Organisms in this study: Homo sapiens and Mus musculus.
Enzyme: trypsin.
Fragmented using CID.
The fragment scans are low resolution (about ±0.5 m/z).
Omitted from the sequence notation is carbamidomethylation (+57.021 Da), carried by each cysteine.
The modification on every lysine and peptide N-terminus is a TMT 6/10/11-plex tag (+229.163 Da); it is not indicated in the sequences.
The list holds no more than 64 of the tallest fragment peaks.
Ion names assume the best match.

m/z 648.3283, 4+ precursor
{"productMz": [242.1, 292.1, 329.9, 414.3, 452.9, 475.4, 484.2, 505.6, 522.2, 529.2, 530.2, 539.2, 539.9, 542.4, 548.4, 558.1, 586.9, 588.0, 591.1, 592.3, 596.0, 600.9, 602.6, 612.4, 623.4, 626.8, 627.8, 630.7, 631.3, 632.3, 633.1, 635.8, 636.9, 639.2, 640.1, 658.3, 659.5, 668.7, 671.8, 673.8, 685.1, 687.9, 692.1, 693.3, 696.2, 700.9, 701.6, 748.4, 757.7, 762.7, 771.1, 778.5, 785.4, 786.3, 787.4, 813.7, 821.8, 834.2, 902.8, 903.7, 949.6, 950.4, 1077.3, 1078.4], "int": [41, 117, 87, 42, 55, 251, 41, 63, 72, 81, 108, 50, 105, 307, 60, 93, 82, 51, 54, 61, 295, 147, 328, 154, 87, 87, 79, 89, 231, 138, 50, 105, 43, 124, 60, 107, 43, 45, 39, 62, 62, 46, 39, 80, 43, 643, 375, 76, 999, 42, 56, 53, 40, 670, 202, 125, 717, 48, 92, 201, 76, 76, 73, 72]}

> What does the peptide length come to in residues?
20 residues in total.

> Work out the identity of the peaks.
600.9: y10 2+
700.9: y12 2+
757.7: y13 2+
821.8: y14 2+
902.8: y15 2+
602.6: y15 3+
414.3: b2
529.2: b3
658.3: b4
329.9: b4 2+
786.3: b5
949.6: b6
475.4: b6 2+
596.0: b8 2+
659.5: b4 iso1
787.4: b5 iso1

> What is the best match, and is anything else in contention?
LADEQYQLLSSAHAVEM(ox)FHR
Estimated confidence: 98%

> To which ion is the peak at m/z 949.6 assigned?
The m/z 949.6 peak is b6, meaning the first 6 residues (LADEQY), charge 1+.

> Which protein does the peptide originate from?
Spectrin alpha chain, erythrocytic 1 (Spta1, P08032, Mus musculus), residues 1169 to 1188.

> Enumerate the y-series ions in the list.
y10, y12, y13, y14 and y15.